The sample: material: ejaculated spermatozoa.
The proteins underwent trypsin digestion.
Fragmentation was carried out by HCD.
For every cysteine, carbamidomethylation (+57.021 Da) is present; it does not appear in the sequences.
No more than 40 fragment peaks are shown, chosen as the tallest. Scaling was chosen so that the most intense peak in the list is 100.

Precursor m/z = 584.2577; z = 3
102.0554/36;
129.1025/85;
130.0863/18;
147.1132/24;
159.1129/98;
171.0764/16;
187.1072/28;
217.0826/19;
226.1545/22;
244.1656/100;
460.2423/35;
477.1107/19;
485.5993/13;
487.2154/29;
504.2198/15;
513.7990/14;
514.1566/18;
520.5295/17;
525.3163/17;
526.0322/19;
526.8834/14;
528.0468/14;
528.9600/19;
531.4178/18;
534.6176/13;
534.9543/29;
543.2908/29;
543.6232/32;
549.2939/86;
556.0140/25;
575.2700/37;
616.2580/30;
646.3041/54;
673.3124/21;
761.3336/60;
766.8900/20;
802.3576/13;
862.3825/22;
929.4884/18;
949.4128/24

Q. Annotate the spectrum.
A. 102.0554 immonium E, 129.1025 y1-H2O, 130.0863 y1-NH3, 147.1132 y1, 159.1129 a2, 187.1072 b2, 217.0826 internal ES, 226.1545 y2-H2O, 244.1656 y2, 460.2423 y4, 487.2154 b9-NH3^2, 575.2700 y5, 646.3041 y6, 673.3124 b6, 761.3336 y7, 802.3576 b7, 862.3825 y8, 949.4128 y9

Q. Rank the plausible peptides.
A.
* SVKNDEESTDADSEPK, probability 99%

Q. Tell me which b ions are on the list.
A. b2, b6 and b7.

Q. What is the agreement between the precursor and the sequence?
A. The m/z should be 584.2586 in theory, so the error is -1.6 ppm.

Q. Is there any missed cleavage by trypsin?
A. 1: after K3.